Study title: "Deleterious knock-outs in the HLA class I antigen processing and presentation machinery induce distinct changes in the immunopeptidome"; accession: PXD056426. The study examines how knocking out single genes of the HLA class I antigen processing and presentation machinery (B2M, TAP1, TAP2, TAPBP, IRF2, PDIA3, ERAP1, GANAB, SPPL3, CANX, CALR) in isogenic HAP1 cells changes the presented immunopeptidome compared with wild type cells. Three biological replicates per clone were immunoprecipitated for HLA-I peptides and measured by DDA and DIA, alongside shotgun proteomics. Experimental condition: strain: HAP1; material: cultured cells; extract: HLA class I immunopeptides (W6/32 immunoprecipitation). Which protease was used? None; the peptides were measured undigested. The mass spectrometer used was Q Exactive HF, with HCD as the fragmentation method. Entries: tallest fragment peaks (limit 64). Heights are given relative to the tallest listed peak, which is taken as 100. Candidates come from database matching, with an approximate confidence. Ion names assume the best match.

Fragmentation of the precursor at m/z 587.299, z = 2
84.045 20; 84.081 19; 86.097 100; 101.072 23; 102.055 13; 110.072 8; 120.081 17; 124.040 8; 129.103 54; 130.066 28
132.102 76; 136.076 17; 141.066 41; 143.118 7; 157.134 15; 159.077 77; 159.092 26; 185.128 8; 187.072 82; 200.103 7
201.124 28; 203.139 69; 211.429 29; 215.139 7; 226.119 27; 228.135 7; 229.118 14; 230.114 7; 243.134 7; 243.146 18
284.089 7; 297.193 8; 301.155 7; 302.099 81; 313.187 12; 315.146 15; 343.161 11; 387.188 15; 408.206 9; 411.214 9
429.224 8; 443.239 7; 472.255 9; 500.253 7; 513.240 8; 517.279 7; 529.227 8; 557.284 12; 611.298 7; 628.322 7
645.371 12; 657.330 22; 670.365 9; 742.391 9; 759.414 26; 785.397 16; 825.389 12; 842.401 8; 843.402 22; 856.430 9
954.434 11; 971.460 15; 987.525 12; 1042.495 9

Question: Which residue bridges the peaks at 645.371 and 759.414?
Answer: For a gap of 114.043, the match is asparagine (N), with residue mass 114.043.

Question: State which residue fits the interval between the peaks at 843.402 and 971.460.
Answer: It works out to 128.058, which fits glutamine (Q) (residue mass 128.059).

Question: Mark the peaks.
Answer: y1 at 132.102, y2 at 203.139, y4 at 517.279, y5 at 645.371, y6 at 759.414, y8 at 987.525, b2 at 187.072, b3 at 302.099, b5 at 529.227, b7 at 843.402, b8 at 971.460, b9 at 1042.495, y2-H2O at 185.128, y3-H2O at 313.187, y4-NH3 at 500.253, y6-NH3 at 742.391, b3-H2O at 284.089, b7-H2O at 825.389, b8-NH3 at 954.434, b9-NH3++ at 513.240, a2 at 159.077, internal QA at 200.103, internal DL-CO at 201.124, internal LN at 228.135, internal DL at 229.118, internal NK at 243.146, internal WQ at 315.146, internal DLN at 343.161, internal NKW at 429.224, internal KWQ at 443.239, internal NKWQ at 557.284, imm E-H2O at 84.045, imm K-NH3 at 84.081, imm L/I at 86.097, imm Q at 101.072, imm E at 102.055, imm W at 159.092

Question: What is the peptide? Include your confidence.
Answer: GEDLNKWQAL (99%)

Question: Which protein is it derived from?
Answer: Cytoplasmic dynein 1 heavy chain 1 (DYNC1H1, Q14204), residues 1073 to 1082.

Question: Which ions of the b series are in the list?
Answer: b2, b3, b5, b7, b8 and b9.

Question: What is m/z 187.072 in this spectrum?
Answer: m/z 187.072 is assigned as b2, that is, the first 2 residues (GE), charge 1+.